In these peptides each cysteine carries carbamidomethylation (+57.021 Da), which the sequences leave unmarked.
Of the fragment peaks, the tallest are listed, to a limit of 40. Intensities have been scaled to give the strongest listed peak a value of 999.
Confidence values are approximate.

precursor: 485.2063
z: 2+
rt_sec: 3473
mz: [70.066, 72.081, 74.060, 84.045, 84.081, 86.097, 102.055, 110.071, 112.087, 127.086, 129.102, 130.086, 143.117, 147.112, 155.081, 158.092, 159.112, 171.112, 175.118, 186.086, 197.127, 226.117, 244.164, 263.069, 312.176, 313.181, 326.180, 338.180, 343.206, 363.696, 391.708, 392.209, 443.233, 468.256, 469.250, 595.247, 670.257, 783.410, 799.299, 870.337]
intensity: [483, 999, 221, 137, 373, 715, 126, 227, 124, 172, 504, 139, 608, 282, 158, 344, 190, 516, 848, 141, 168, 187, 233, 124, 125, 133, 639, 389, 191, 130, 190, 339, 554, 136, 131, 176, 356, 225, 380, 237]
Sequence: VAEGCDYR (very strong)
Modifications: only the fixed ones; Calculated monoisotopic mass: 968.4022 Da; Share of listed intensity explained: 41%; Cleavages seen: 5 of 7; Neutral mass: 968.398 Da
Interpreted peaks: {"72.081": "imm(V)", "84.045": "imm(E-H2O)", "102.055": "imm(E)", "112.087": "imm(R-NH3)", "143.117": "a2", "158.092": "y1-NH3", "171.112": "b2", "175.118": "y1", "338.180": "y2", "670.257": "y5", "799.299": "y6", "870.337": "y7"}

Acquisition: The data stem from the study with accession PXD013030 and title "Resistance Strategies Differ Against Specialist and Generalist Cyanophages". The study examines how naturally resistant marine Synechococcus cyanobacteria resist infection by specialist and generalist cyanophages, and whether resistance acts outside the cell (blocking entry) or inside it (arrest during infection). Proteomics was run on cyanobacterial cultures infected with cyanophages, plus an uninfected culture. Conditions of this sample: organism: Synechococcus; treatment: cyanophage infection. The sample was digested using trypsin. For these measurements the instrument was Q Exactive and fragmentation was done by HCD.